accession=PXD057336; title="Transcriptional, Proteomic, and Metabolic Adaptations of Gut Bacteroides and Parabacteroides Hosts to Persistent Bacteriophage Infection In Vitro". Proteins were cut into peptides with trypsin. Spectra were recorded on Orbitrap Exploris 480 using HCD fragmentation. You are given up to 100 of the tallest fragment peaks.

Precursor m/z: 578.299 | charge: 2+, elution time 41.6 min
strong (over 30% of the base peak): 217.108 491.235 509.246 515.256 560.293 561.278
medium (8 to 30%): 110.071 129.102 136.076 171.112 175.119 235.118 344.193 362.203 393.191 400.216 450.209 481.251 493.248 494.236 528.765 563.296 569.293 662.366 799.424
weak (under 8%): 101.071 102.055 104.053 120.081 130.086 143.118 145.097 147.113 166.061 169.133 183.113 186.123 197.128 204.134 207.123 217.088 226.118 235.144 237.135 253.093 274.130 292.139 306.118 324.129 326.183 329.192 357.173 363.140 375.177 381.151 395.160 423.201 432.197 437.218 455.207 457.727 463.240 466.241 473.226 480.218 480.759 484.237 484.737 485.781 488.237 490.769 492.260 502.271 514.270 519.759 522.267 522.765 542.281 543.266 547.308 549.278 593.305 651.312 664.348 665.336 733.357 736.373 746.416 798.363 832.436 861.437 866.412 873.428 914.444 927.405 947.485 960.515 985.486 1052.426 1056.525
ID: VAADHVASVMR [98%]
Formula: C48H82N16O15S; Calculated mass: 1154.5866 Da; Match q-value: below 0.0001; Protein: GDP-mannose 4,6-dehydratase (gmd, A0A412XR35); Protein positions: 339-349; Observed mass: 1154.583 Da; Order not shown by the fragments: S8-M10
Interpreted peaks: y5+ = 563.296, y10++ = 528.765, y6+ = 662.366, immonium H = 110.071, y9++ = 493.248, y7++ = 400.216, b2+ = 171.112, y1+ = 175.119, y7+ = 799.424, p-H2O++ = 569.293, b5+ = 494.236, y9+ = 985.486, a2+ = 143.118, y8+ = 914.444, a5+ = 466.241, y4+ = 492.260, b6+ = 593.305, y8++ = 457.727, ADH internal = 324.129, y9-NH3++ = 484.737, y9-H2O++ = 484.237, immonium M = 104.053, b4+ = 357.173, y10+ = 1056.525, ADHV internal = 423.201, b9-H2O+ = 832.436, y10-H2O++ = 519.759, b8-H2O+ = 733.357